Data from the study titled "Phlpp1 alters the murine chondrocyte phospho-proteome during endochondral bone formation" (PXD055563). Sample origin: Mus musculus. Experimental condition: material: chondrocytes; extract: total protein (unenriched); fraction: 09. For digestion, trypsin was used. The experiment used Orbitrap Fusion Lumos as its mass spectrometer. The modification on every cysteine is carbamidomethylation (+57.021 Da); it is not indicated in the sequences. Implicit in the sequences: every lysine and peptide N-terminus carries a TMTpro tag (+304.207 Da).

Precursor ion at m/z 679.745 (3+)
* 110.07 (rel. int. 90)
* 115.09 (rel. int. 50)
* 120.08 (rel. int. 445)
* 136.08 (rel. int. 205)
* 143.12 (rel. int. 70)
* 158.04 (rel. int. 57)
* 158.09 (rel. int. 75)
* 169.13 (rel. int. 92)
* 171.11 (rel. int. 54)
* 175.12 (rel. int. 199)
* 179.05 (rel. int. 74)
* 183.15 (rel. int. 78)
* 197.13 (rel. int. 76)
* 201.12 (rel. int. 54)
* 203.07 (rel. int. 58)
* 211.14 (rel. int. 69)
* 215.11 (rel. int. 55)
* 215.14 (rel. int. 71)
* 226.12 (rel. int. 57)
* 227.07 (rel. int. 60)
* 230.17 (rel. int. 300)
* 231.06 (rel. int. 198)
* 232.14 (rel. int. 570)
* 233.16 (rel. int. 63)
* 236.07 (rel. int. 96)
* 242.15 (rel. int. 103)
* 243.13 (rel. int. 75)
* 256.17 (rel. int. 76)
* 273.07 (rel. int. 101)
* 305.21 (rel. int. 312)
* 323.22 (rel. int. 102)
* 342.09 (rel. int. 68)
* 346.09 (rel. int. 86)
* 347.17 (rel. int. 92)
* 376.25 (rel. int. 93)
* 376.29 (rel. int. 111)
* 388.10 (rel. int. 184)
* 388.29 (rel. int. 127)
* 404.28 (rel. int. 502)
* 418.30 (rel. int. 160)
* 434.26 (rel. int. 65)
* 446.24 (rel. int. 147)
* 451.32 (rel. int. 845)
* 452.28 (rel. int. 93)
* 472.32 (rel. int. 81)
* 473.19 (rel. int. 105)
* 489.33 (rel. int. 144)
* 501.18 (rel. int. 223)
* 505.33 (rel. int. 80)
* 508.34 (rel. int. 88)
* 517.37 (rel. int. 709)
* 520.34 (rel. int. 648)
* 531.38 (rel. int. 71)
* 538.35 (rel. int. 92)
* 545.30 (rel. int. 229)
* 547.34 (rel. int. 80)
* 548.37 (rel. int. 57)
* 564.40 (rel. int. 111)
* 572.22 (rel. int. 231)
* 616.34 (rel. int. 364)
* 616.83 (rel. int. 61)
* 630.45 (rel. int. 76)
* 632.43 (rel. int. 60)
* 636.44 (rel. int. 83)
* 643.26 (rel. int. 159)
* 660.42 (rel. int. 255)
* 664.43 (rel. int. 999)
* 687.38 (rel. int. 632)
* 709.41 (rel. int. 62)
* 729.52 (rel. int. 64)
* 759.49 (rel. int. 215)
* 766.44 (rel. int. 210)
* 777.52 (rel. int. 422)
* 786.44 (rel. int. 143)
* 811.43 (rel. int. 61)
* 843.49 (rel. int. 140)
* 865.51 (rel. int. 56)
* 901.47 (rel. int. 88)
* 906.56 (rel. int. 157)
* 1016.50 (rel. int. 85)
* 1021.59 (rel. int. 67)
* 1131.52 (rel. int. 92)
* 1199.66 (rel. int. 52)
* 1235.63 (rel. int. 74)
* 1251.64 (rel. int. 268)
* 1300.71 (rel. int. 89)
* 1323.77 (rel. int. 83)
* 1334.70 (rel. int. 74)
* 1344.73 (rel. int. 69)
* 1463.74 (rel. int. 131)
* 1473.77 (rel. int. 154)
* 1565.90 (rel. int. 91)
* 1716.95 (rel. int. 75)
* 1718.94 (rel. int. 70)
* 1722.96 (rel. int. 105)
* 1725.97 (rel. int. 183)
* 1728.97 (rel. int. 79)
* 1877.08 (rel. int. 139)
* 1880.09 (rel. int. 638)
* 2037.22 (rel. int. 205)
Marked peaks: 158.09 y1-NH3, 175.12 y1, 305.21 whole tag, 472.32 y4, 843.49 y7, 1199.66 y10, 1300.71 y11, 1323.77 b6, 1565.90 b8, 2037.22 p
Peptide matches:
1) KTLQDEIEAILR (confidence 90%)
Mods: only the fixed ones
Chemical formula: C78[13C]14H159N19[15N]4O27
Theoretical neutral mass: 2036.2127 Da
Intensity explained: 8%
Cleavages seen: 6 of 11
Source protein: Methionine synthase (Mtr, A6H5Y3)
Order taken from the database: L3-D5, I7-E8, A9-L11
Apparently also in the isolation window: VIFLEDDDVAAVVDGR, 3+, precursor 679.70. Ions: 232.14 y2, 347.17 y3, 446.24 y4, 517.37 b2, 545.30 y5, 616.34 y6, 664.43 b3, 687.38 y7, 777.52 b4, 786.44 y8, 901.47 y9, 906.56 b5, 1016.50 y10, 1021.59 b6, 1131.52 y11, 1251.64 b8